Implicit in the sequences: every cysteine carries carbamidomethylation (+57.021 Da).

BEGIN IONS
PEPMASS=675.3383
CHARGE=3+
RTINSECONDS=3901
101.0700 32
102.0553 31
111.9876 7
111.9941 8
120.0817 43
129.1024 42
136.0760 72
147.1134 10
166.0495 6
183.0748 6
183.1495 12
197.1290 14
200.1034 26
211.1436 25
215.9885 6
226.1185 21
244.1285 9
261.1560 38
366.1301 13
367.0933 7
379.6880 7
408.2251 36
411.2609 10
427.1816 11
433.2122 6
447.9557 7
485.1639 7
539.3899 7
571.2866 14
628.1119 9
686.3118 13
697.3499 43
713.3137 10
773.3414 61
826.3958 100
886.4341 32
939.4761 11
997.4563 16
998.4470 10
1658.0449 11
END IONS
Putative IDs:
  LPISGNDEIAQLSDYFNK, 0.99
Mods: none; Molecular formula: C90H138N22O31; Calculated monoisotopic mass: 2022.9898 Da; Precursor error: +1.6 ppm; Measured neutral mass: 2022.993 Da; Order not shown by the fragments: L1-P2, I3-S4, G5-D7, A10-Q11
Interpreted peaks:
imm(Q): 101.07
imm(E): 102.06
imm(F): 120.08
y1-H2O: 129.10
imm(Y): 136.08
y1: 147.11
a2: 183.15
int(AQ): 200.10
b2: 211.14
y2-NH3: 244.13
y2: 261.16
int(SDY): 366.13
y3: 408.23
b4: 411.26
y4: 571.29
y5: 686.31
b7: 697.35
y6: 773.34
b8: 826.40
y7: 886.43
b9: 939.48
y8-NH3: 997.46

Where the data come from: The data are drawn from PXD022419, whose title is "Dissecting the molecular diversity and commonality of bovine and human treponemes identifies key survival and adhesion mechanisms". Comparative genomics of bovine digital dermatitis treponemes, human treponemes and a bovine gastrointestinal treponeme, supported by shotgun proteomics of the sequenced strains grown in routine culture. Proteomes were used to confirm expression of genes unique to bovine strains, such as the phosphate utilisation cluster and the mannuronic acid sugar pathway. Peptides were generated by digestion with trypsin. What were the spectra measured on? Q Exactive.